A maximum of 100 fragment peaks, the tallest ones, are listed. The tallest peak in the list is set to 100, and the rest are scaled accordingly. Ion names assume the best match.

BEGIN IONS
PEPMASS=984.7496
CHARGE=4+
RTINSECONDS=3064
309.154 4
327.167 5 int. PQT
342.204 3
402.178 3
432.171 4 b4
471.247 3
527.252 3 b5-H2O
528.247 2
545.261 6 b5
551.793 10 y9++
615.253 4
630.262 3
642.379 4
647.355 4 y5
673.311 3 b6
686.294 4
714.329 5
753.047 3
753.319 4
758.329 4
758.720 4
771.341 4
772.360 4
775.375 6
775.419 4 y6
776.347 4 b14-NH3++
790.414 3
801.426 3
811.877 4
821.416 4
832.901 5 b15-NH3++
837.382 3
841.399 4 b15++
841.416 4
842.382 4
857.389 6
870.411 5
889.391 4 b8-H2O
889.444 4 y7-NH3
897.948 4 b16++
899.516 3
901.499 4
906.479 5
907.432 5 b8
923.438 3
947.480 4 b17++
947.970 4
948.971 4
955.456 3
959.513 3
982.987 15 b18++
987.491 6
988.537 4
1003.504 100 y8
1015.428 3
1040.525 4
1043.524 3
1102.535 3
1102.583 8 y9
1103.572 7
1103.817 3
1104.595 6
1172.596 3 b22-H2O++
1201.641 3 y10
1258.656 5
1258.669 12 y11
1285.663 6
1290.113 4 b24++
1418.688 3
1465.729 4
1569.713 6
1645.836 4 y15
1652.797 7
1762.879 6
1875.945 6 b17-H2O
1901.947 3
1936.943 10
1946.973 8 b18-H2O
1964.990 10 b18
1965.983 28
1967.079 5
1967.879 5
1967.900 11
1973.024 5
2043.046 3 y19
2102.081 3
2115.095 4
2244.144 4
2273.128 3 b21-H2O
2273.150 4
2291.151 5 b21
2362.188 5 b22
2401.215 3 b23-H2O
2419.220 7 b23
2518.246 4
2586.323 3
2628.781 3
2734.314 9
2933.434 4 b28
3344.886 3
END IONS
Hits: {"SENTLQYASTN[Deamidated]EKTLIVAPQTAGC[Carbamidomethyl]VGVVPMQC[Carbamidomethyl]LQVK": 0.85}
PTMs: deamidation on N11, carbamidomethylation on C24 and carbamidomethylation on C32
Elemental formula: C168H279N45O57S3
Calculated mass: 3934.9479 Da
Error: +5.4 ppm
Protein: DUF4377 domain-containing protein (D1632_09285, A0A3M7LDV6)
Protein positions: 28-63
Taxon: Chryseobacterium nematophagum
Precursor neutral mass: 3934.969 Da
Order not shown by the fragments: S1-T4, Y7-A8, S9-L15, P19-T21, P29-M30, C32-K36

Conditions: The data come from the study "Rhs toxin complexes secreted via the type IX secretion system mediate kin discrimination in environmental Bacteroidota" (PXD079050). Sample origin: Chryseobacterium nematophagum. Conditions of this sample: material: culture supernatant (secreted proteins); time: overnight culture; extract: TCA precipitation. The digesting enzyme was trypsin. These spectra were measured on timsTOF HT.